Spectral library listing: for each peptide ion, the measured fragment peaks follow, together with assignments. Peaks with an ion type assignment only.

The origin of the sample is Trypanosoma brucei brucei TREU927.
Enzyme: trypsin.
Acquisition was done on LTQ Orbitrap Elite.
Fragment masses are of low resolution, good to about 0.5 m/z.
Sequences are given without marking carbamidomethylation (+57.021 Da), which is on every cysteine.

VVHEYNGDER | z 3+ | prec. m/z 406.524
171.14   16.5% (a_2);
175.09   39.3% (y_1);
304.14   100.0% (y_2);
419.18   31.3% (y_3);
449.17   53.0% (b_8-NH3^2 or b_8-H2O^2);
457.89   59.8% (b_8^2);
465.36   14.4% (b_4);
476.23   65.1% (y_4);
477.28   14.9% (y_4 13C);
590.28   15.9% (y_5)
Match confidence: 99%

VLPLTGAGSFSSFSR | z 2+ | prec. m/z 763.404
496.31   3.6% (y_4);
583.21   5.0% (y_5);
648.53   15.8% (y_13-H2O^2);
652.47   4.4% (b_7);
657.45   100.0% (y_13^2);
709.48   2.4% (b_8);
874.42   10.7% (y_8);
875.50   3.2% (y_8 13C);
945.50   3.8% (y_9);
1002.49   9.1% (y_10);
1003.52   2.5% (y_10 13C);
1103.54   6.5% (y_11);
1104.51   2.0% (y_11 13C);
1313.69   3.9% (y_13);
1314.77   1.9% (y_13 13C)
Match confidence: 99%

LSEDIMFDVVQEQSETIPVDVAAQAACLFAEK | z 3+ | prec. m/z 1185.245
494.28   15.3% (y_4);
558.38   14.1% (b_5);
767.36   15.0% (y_6);
795.80   36.9% (y_15^2);
811.65   10.9% (b_14^2);
838.48   30.3% (y_7);
839.57   15.6% (y_7 13C);
852.31   13.1% (y_16^2);
909.58   22.8% (y_8);
951.44   15.9% (b_8);
974.38   34.7% (b_17-H2O^2);
1037.70   11.6% (y_9);
1139.30   18.8% (y_21^2);
1149.69   26.6% (b_10);
1277.79   15.6% (b_11);
1534.83   17.2% (b_13);
1535.75   15.9% (b_13 13C);
1589.88   100.0% (y_15);
1590.84   85.9% (y_15 13C);
1833.92   12.2% (b_16-H2O);
1965.12   34.7% (b_17);
1966.07   33.1% (b_17 13C)
Match confidence: 99%

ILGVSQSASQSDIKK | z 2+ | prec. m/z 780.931
227.17   3.3% (b_2);
284.14   9.7% (b_3);
355.27   13.6% (a_4);
383.28   3.6% (b_4);
388.34   12.5% (y_3);
503.27   6.3% (y_4);
580.45   4.9% (b_6-H2O);
590.11   31.1% (y_11^2);
598.47   3.3% (b_6);
639.60   11.5% (y_12^2);
668.06   100.0% (y_13^2);
718.53   7.2% (y_6);
724.61   32.3% (y_14^2);
738.48   4.9% (b_8-H2O);
756.59   6.5% (b_8);
771.81   15.7% (p-H2O^2);
805.47   28.8% (y_7);
806.50   8.4% (y_7 13C);
876.58   19.2% (y_8);
877.62   7.8% (y_8 13C);
963.59   39.3% (y_9);
964.58   13.7% (y_9 13C);
1074.61   5.2% (y_10-NH3);
1091.70   13.8% (y_10);
1092.61   6.0% (y_10 13C);
1160.68   3.6% (y_11-H2O);
1161.72   3.8% (y_11-NH3);
1173.67   8.2% (b_12);
1174.67   3.8% (b_12 13C);
1178.67   54.2% (y_11);
1179.70   22.3% (y_11 13C);
1286.75   5.1% (b_13);
1287.73   3.8% (b_13 13C);
1334.79   13.2% (y_13);
1335.80   6.2% (y_13 13C)
Match confidence: 99%

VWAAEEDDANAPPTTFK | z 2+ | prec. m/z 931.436
395.30   3.7% (y_3);
557.22   3.0% (b_5);
593.48   4.1% (y_5);
672.47   3.0% (y_6-H2O);
686.47   3.0% (b_6);
690.41   100.0% (y_6);
691.44   27.7% (y_6 13C);
761.45   11.4% (y_7);
762.45   3.1% (y_7 13C);
789.10   2.3% (y_15^2);
801.49   3.7% (b_7);
875.52   10.0% (y_8);
876.70   5.4% (y_8 13C);
916.52   4.3% (b_8);
946.55   4.2% (y_9);
987.53   4.0% (b_9);
1061.50   4.5% (y_10);
1062.59   3.7% (y_10 13C);
1084.54   2.7% (b_10-NH3);
1101.63   6.0% (b_10);
1102.62   3.7% (b_10 13C);
1154.57   4.4% (b_11-H2O);
1155.57   14.4% (b_11-NH3);
1156.58   6.3% (b_11-NH3 13C);
1172.56   54.9% (b_11);
1173.59   21.0% (b_11 13C);
1176.66   6.2% (y_11);
1177.67   3.9% (y_11 13C);
1305.78   10.8% (y_12);
1306.78   6.4% (y_12 13C);
1434.69   4.3% (y_13);
1467.76   4.2% (b_14);
1468.78   3.4% (b_14 13C);
1505.67   2.2% (y_14);
1576.86   6.1% (y_15)
Match confidence: 99%